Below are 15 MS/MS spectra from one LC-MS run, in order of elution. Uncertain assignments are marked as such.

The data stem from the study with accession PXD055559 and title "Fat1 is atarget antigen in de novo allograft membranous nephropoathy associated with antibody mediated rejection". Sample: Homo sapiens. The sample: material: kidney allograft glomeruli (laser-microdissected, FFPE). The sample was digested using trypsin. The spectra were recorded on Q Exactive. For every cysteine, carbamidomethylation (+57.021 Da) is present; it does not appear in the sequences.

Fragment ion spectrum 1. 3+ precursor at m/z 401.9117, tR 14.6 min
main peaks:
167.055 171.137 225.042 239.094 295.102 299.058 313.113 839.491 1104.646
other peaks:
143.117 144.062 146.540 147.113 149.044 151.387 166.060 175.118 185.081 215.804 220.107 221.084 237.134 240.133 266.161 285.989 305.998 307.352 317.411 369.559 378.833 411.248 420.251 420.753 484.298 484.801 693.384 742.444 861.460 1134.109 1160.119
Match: VHKPPK[+14.0157]VQEK (likely, 65%) or VHKPPKVQE[+14.0157]K (long shot, 15%) or anything else (long shot, 20%)
The doubt is over which residue is modified.
Fragment matches (best match): [(147.113, "y1"), (237.134, "b2"), (411.248, "y7-18^2+"), (420.251, "y7^2+"), (484.298, "y8^2+"), (742.444, "y6"), (839.491, "y7"), (1104.646, "y9")]

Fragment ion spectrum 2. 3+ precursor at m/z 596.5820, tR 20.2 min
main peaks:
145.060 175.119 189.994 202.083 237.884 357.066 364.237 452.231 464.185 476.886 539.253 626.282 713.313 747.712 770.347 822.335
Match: SGGGGGGHGSYGSGSSSGGYR (very likely, 90%)
Theoretical neutral mass: 1786.7255 Da
Mass error: -0.8 ppm
From protein: Keratin, type II cytoskeletal 1 (KRT1, P04264)
Position in protein: 568-588
Fragment matches: [(145.060, "b2"), (175.119, "y1"), (202.083, "b3"), (452.231, "y4"), (539.253, "y5"), (626.282, "y6"), (713.313, "y7"), (770.347, "y8"), (822.335, "y19^2+")]

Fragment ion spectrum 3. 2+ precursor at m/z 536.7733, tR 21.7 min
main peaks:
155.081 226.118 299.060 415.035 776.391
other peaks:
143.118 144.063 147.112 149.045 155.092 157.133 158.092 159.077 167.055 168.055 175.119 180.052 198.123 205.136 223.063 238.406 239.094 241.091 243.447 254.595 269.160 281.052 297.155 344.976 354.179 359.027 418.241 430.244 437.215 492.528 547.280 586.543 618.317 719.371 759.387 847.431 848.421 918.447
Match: [+26.0157]-AGAAGTAEATAR (very likely, 85%) or anything else (long shot, 15%)
Theoretical neutral mass: 1071.5309 Da
Mass error: +1.1 ppm
From protein: Basal cell adhesion molecule (BCAM, P50895)
Position in protein: 129-140
Fragment matches: [(155.081, "b2"), (158.092, "y1-17"), (159.077, "internal-GT"), (175.119, "y1"), (198.123, "a3"), (226.118, "b3"), (269.160, "a4"), (297.155, "b4"), (354.179, "b5"), (418.241, "y4"), (437.215, "b6-18"), (547.280, "y5"), (618.317, "y6"), (719.371, "y7"), (776.391, "y8"), (847.431, "y9"), (918.447, "y10")]

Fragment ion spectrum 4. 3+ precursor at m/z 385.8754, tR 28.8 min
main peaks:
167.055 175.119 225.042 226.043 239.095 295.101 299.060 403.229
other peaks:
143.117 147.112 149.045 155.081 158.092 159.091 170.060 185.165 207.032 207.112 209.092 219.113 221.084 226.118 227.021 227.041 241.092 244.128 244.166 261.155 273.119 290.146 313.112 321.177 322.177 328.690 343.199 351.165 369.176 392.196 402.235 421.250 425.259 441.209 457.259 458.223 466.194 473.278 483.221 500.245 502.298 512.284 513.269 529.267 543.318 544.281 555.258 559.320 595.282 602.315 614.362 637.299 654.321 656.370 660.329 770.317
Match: NQK[+14.0157]DPGVLDR (likely, 75%) or NQKD[+14.0157]PGVLDR (long shot, 15%)
The doubt is over which residue is modified.
From protein: Protein S100-A11 (S100A11, P31949)
Position in protein: 53-62
Fragment matches (best match): [(158.092, "y1-17"), (175.119, "y1"), (273.119, "y2-17"), (290.146, "y2"), (328.690, "y6^2+"), (369.176, "internal-DPGV"), (403.229, "y3"), (457.259, "y8^2+"), (483.221, "b4-17"), (500.245, "b4"), (502.298, "y4"), (512.284, "y9-18^2+"), (559.320, "y5"), (637.299, "b6-17"), (654.321, "b6"), (656.370, "y6")]

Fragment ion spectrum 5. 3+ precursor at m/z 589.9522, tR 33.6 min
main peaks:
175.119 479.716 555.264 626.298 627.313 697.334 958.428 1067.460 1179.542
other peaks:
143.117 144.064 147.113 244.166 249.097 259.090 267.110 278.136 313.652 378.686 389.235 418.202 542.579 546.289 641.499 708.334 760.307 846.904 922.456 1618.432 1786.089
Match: K[+14.0157]HEAFESDLAAHQDR (very likely, 90%)
Theoretical neutral mass: 1766.8336 Da
Mass error: +0.7 ppm
Fragment matches: [(175.119, "y1"), (278.136, "y4^2+"), (313.652, "y5^2+"), (378.686, "b6^2+"), (418.202, "y3"), (479.716, "b8^2+"), (542.579, "y14^3+"), (555.264, "y4"), (626.298, "y5"), (697.334, "y6"), (958.428, "b8")]

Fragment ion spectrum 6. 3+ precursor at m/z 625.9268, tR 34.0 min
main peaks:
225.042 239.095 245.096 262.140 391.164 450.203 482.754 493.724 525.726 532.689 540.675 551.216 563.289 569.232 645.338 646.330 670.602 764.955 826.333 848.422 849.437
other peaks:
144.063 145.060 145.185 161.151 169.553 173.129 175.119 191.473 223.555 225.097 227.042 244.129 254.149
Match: HSQTDQEPM[+15.9949]CPVGMN[+0.9840]K (likely, 70%) or HSQTDQEP[+15.9949]MCPVGMN[+0.9840]K (long shot, 15%) or anything else (long shot, 15%)
The doubt is over which residue is modified.
From protein: Collagen alpha-2(IV) chain (COL4A2, P08572)
Position in protein: 1495-1510
Fragment matches (best match): [(225.097, "b2"), (244.129, "y2-18"), (254.149, "internal-PVG"), (262.140, "y2"), (450.203, "y4"), (493.724, "y9-64^2+"), (525.726, "y9^2+"), (569.232, "b5"), (646.330, "y6"), (826.333, "b7")]

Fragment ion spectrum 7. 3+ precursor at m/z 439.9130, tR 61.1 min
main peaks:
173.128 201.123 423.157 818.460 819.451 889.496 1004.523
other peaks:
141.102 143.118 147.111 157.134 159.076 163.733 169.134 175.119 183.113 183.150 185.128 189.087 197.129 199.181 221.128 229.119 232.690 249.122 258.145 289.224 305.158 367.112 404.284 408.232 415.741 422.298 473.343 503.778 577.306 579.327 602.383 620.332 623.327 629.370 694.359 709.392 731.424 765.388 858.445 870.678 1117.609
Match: SLLDASEEAIK[+14.0157]K (likely, 80%) or SLLDASEEAIKK[+14.0157] (long shot, 10%)
The doubt is over which residue is modified.
From protein: Vinculin (VCL, P18206)
Position in protein: 721-732
Fragment matches (best match): [(147.111, "y1"), (157.134, "internal-AI-28"), (159.076, "internal-AS"), (173.128, "a2"), (183.113, "b2-18"), (185.128, "internal-AI"), (201.123, "b2"), (229.119, "internal-LD"), (289.224, "y2"), (473.343, "y4"), (577.306, "b11-18^2+"), (602.383, "y5"), (731.424, "y6"), (818.460, "y7"), (889.496, "y8"), (1004.523, "y9"), (1117.609, "y10")]

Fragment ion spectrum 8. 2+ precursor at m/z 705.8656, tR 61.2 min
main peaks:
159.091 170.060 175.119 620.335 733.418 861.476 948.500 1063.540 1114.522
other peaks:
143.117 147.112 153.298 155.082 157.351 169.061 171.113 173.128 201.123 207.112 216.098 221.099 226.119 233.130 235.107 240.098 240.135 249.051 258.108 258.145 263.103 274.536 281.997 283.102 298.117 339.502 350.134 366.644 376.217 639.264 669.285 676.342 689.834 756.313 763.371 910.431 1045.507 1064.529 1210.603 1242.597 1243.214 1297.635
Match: ISFDSQISTTK[+27.9949]R (very likely, 90%)
Theoretical neutral mass: 1409.7151 Da
Mass error: +1.1 ppm
From protein: Laminin subunit alpha-5 (LAMA5, O15230)
Position in protein: 2954-2965
Fragment matches: [(173.128, "a2"), (175.119, "y1"), (201.123, "b2"), (207.112, "internal-SF-28"), (216.098, "internal-SQ"), (235.107, "internal-SF"), (240.135, "internal-TK[+27.9949]-18"), (258.145, "internal-TK[+27.9949]"), (263.103, "internal-FD"), (350.134, "internal-SFD"), (620.335, "y5"), (733.418, "y6"), (861.476, "y7"), (948.500, "y8"), (1063.540, "y9"), (1210.603, "y10"), (1297.635, "y11")]

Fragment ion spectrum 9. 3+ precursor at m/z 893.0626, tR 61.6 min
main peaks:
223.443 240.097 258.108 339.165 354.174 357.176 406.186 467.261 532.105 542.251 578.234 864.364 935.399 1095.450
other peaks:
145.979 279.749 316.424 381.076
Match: EQVLPAGQIVNCDCSAAGTQGN[+0.9840]ACR (very likely, 90%)
Theoretical neutral mass: 2676.1690 Da
Mass error: -1.1 ppm
From protein: Laminin subunit alpha-5 (LAMA5, O15230)
Position in protein: 483-507
Fragment matches: [(240.097, "b2-18"), (258.108, "b2"), (339.165, "b3-18"), (354.174, "internal-PAGQ"), (357.176, "b3"), (406.186, "y3"), (467.261, "internal-PAGQI"), (578.234, "y5"), (864.364, "y8"), (935.399, "y9"), (1095.450, "y21-18^2+")]

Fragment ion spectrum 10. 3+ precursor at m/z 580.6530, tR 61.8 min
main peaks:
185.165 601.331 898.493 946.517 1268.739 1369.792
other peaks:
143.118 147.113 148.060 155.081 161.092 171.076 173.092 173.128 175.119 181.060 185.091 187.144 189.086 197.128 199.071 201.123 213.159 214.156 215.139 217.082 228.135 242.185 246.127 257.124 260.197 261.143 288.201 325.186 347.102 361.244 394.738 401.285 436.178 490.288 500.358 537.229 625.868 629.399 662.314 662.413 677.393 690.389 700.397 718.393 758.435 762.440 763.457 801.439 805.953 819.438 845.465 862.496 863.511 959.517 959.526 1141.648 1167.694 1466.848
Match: ESGPTTYK[+14.0157]VTSTLTIK (very likely, 85%) or anything else (long shot, 15%)
Theoretical neutral mass: 1738.9353 Da
Mass error: +1.1 ppm
Fragment matches: [(147.113, "y1"), (189.086, "a2"), (199.071, "b2-18"), (217.082, "b2"), (242.185, "y2-18"), (260.197, "y2"), (361.244, "y3"), (625.868, "y11-18^2+"), (662.413, "y6"), (762.440, "y14^2+"), (763.457, "y7"), (805.953, "y15^2+"), (1167.694, "y10"), (1268.739, "y11"), (1369.792, "y12"), (1466.848, "y13")]

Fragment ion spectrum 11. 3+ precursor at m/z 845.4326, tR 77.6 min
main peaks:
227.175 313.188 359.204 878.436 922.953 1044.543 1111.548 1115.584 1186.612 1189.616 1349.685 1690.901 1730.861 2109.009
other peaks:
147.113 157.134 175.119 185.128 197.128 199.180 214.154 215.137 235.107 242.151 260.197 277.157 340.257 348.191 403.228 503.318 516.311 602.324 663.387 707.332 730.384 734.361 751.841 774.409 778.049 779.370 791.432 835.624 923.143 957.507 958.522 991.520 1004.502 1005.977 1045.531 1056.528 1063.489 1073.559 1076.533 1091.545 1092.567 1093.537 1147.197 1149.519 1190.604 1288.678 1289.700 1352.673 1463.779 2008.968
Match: unidentified

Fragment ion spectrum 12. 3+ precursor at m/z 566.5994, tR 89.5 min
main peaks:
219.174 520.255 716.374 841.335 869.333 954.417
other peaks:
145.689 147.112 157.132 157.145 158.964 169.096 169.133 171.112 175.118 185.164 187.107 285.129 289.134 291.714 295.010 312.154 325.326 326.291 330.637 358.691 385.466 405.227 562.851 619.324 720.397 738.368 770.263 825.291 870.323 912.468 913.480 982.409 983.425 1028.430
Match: GAEEMETVIPVDVMR plus a sodium ion in place of a proton (+21.982 Da), site not determined (very likely, 90%)
From protein: Parkinson disease protein 7 (PARK7, Q99497)
Position in protein: 13-27
Fragment matches: [(175.118, "y1"), (289.134, "y2-17"), (312.154, "internal-PVD"), (358.691, "y6^2+"), (405.227, "y3"), (520.255, "y4"), (619.324, "y5"), (716.374, "y6"), (770.263, "b7"), (841.335, "a8"), (869.333, "b8"), (954.417, "a9"), (982.409, "b9")]

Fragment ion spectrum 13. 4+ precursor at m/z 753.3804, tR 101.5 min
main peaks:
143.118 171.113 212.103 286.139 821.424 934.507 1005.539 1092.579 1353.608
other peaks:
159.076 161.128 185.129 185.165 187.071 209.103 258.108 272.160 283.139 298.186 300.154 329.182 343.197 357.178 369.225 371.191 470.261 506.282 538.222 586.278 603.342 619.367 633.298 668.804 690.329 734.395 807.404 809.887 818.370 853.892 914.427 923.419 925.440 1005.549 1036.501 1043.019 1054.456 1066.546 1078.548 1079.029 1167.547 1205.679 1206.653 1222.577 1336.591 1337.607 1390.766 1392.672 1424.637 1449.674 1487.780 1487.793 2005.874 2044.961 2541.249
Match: not identified

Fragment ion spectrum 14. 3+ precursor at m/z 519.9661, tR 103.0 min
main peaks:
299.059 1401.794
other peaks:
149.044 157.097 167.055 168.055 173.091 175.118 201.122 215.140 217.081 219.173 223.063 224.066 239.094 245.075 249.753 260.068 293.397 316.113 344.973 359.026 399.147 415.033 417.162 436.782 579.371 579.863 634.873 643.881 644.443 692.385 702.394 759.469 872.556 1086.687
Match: GVDEATIIDILTK[+14.0157]R (very likely, 85%) or anything else (long shot, 15%)
Theoretical neutral mass: 1556.8774 Da
Mass error: -0.6 ppm
From protein: Annexin A1 (ANXA1, P04083)
Position in protein: 59-72
Fragment matches: [(157.097, "b2"), (175.118, "y1"), (316.113, "internal-DEA"), (417.162, "internal-DEAT"), (436.782, "y7^2+"), (579.371, "y10^2+"), (643.881, "y11^2+"), (644.443, "y5"), (692.385, "b13^2+"), (759.469, "y6"), (872.556, "y7"), (1086.687, "y9"), (1401.794, "y12")]

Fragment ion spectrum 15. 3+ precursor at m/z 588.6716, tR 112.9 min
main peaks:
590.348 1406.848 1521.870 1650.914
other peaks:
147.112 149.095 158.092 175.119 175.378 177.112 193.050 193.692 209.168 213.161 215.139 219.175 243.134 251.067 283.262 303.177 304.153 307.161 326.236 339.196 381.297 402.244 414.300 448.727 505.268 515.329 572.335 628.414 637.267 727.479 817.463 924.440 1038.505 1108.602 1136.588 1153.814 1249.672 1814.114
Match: IEDGVLQFLVLLVAGR plus a sodium ion in place of a proton (+21.982 Da), site not determined (very likely, 90%)
From protein: Collagen alpha-3(VI) chain (COL6A3, P12111)
Position in protein: 936-951
Fragment matches: [(158.092, "y1-17"), (175.119, "y1"), (213.161, "internal-VL"), (215.139, "a2"), (243.134, "b2"), (303.177, "y3"), (402.244, "y4"), (515.329, "y5"), (628.414, "y6"), (727.479, "y7"), (924.440, "b8"), (1108.602, "a10"), (1136.588, "b10"), (1249.672, "b11"), (1521.870, "y14"), (1650.914, "y15")]